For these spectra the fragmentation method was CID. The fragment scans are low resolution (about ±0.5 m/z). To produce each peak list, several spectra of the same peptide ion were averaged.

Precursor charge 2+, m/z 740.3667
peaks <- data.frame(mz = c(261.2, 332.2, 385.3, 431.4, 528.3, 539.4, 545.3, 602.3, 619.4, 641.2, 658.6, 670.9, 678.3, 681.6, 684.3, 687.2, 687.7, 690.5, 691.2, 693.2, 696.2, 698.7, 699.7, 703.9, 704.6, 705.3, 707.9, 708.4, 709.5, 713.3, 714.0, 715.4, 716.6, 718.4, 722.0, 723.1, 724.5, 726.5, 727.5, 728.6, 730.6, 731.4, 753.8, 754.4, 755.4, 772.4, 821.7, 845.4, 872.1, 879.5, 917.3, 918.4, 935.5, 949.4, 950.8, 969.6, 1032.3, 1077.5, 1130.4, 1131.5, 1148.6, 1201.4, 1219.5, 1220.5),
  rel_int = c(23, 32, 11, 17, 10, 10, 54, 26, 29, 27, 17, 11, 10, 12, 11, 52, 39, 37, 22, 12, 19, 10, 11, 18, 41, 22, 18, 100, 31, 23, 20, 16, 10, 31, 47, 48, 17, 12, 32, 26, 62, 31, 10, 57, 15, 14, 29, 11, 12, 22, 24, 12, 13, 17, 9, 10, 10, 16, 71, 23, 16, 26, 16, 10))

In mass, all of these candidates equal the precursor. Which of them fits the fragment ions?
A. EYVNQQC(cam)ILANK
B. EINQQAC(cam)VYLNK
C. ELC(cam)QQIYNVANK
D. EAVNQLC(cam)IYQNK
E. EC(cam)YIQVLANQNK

C, that is, ELC(cam)QQIYNVANK.

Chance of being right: 99%
Fragment matches: {"708.4": "y6", "754.4": "b6-18", "545.3": "y5", "332.2": "y3", "709.5": "y6 13C", "619.4": "y10(2+)", "641.2": "b5-18", "261.2": "y2", "431.4": "y4", "949.4": "y8", "1148.6": "b9", "1077.5": "y9", "772.4": "b6", "935.5": "b7", "539.4": "y9(2+)", "528.3": "y5-17"}